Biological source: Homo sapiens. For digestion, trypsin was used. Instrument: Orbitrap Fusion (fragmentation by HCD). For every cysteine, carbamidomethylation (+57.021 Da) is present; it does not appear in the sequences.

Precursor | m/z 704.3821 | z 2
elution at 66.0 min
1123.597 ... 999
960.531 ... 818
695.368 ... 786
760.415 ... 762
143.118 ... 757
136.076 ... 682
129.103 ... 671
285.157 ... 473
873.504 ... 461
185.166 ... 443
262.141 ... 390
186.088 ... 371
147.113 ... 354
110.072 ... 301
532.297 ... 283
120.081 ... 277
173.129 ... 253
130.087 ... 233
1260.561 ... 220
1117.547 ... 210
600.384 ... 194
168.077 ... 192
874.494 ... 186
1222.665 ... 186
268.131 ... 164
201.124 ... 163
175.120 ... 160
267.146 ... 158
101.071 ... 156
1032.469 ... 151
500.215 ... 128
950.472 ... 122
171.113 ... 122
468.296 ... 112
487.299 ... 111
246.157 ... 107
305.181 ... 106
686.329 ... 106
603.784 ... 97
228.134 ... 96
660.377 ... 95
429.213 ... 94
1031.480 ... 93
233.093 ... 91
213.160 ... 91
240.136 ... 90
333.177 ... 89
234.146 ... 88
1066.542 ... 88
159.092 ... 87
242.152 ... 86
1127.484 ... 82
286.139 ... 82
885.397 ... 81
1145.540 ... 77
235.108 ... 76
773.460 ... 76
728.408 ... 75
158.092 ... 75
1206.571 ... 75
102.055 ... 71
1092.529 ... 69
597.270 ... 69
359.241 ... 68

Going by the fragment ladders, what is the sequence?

Given a precursor m/z of 704.3821 and a charge of 2+, the neutral mass equals 1406.750 Da.

y ladder as read from the C-terminus, with water plus a proton (19.018) as the base:
y1 175.120: +156.102 = R
y2 246.157: +71.037 = A
y3 359.241: +113.084 = L/I
y4 487.299: +128.058 = Q
y5 600.384: +113.085 = L/I
y6 760.415: +160.031 = C(+57.02)
y7 873.504: +113.089 = L/I
y8 960.531: +87.027 = S
y9 1123.597: +163.066 = Y
y10 1222.665: +99.068 = V
From the final y ion to the full peptide (MH+): 185.09 = perhaps A + N, or G + Q (order unknown)

b series, reading in from the N-terminus, initial value a proton (1.007):
b2 186.088: +185.081 = perhaps A + N, or G + Q (order unknown)
b3 285.157: +99.069 = V

Putting the steps together: (185.081 Da)VYSLCLQLAR. This is not a full sequence. Read L as L or I.

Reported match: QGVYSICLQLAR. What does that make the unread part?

The gap of 185.081 is QG, calculated 185.080.
Total: 1406.734 Da calculated, 1406.750 Da from the precursor.

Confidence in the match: very strong
Explained peaks: y1 = 175.120 | y2 = 246.157 | y3 = 359.241 | y4 = 487.299 | y5 = 600.384 | y6 = 760.415 | y7 = 873.504 | y8 = 960.531 | y9 = 1123.597 | y10 = 1222.665 | b2 = 186.088 | b3 = 285.157 | b2-18 = 168.077 | b3-18 = 267.146 | b3-17 = 268.131 | a1 = 101.071 | a2 = 158.092 | prec-18^2+ = 695.368 | int SI-28 = 173.129 | int SI = 201.124 | int LQ = 242.152 | imm. Y = 136.076